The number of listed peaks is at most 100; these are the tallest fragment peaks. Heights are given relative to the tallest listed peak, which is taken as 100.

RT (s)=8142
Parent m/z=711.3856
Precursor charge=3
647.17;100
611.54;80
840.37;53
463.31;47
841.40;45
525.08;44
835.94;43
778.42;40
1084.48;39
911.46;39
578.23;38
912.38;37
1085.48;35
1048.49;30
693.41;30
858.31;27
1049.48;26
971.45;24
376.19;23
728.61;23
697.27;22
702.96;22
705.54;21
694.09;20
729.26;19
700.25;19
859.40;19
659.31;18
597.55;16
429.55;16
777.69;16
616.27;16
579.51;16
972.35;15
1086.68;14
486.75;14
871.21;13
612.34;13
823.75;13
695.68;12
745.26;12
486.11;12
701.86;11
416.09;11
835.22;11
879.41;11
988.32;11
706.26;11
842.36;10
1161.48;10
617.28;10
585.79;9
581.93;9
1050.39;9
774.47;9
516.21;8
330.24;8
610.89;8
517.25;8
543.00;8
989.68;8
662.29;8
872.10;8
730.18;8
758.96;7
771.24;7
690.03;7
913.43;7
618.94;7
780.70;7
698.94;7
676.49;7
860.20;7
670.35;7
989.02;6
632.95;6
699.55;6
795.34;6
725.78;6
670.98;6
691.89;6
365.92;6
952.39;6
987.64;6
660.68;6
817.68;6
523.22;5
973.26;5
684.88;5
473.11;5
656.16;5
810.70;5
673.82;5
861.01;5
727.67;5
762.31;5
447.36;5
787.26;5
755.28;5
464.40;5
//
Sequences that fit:
#1 [TMT6plex]-ADTVNQILHAFDDSK[TMT6plex], probability 99%
Molecular formula: C88[13C]8H152N22[15N]2O30
Theoretical neutral mass: 2131.1315 Da
Precursor mass error: +1.6 ppm
Matched intensity: 43%
Order taken from the database: A1-D2, T3-V4, F11-D12
Fragment ions: 647.17 is b10^2+, 611.54 is b9^2+ or y14^3+, 840.37 is y5, 463.31 is y2, 525.08 is y7^2+, 1084.48 is b8, 911.46 is y6, 578.23 is y3, 1048.49 is y7, 858.31 is b6, 971.45 is b7, 376.19 is y1, 705.54 is precursor-H2O^3+, 859.40 is b6 M+1, 616.27 is b4, 972.35 is b7 M+1, 486.75 is b7^2+, 701.86 is y10^2+, 416.09 is b2, 879.41 is b14^2+, 1161.48 is y8, 543.00 is b8^2+, 758.96 is y11^2+, 464.40 is y2 M+1

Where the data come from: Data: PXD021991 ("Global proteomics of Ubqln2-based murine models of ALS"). Species in the dataset: Homo sapiens and Mus musculus. Experimental condition: material: hippocampus; tmt channels: Ubqln2 knockout and wild type littermates mixed; method: TMT10-plex SPS-MS3, Orbitrap Fusion; fraction: 1. Cleaved with trypsin. Fragmentation was done with CID. Fragment m/z values are accurate only to about 0.5.